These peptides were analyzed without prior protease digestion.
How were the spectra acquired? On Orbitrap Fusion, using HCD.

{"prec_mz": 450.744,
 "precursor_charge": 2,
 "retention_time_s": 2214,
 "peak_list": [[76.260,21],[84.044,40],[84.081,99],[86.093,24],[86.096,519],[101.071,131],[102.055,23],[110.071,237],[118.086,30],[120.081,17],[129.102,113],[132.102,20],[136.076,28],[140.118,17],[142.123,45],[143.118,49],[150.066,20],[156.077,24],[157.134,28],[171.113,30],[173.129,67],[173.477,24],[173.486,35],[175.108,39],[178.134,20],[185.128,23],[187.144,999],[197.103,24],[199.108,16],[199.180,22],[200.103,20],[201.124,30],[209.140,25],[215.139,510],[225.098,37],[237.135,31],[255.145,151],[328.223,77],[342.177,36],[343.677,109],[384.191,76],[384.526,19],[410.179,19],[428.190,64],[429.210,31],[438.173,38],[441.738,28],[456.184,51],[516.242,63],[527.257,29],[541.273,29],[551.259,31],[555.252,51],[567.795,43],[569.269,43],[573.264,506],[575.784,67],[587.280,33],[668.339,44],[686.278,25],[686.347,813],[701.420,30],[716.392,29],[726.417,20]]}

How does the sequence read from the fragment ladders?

In neutral form, the 2+ precursor at m/z 450.744 has a mass of 899.473 Da.

y series, read from the C-terminus, beginning at water plus a proton (19.018):
y1 118.086: +99.068 = V
y2 255.145: +137.059 = H
y3 342.177: +87.032 = S
y4 429.210: +87.033 = S
y5 516.242: +87.032 = S
y6 573.264: +57.022 = G
y7 686.347: +113.083 = L/I
Taking the last y ion from MH+ leaves 214.13 = maybe L/I + T; order not shown

b series from the N-terminal end, starting value H+ (1.007):
b2 215.139: +214.132 = maybe L/I + T; order not shown
b3 328.223: +113.084 = L/I

Putting the steps together: [gap 214.132]LGSSSHV. This is not a full sequence. Each L may be isoleucine.

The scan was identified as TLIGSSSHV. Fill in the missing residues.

The gap of 214.132 is TL, calculated 214.132.
The whole peptide comes to 899.471 Da, against 899.473 measured.

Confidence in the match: very strong
Labelled peaks: 86.096 [immonium L/I]; 110.071 [immonium H]; 118.086 [y1]; 143.118 [int. IG-CO]; 171.113 [int. IG]; 187.144 [a2]; 197.103 [int. SH-CO]; 215.139 [b2]; 225.098 [int. SH]; 237.135 [y2-H2O]; 255.145 [y2]; 328.223 [b3]; 342.177 [y3]; 343.677 [y7^2]; 429.210 [y4]; 441.738 [precursor-H2O^2]; 516.242 [y5]; 555.252 [y6-H2O]; 573.264 [y6]; 668.339 [y7-H2O]; 686.347 [y7]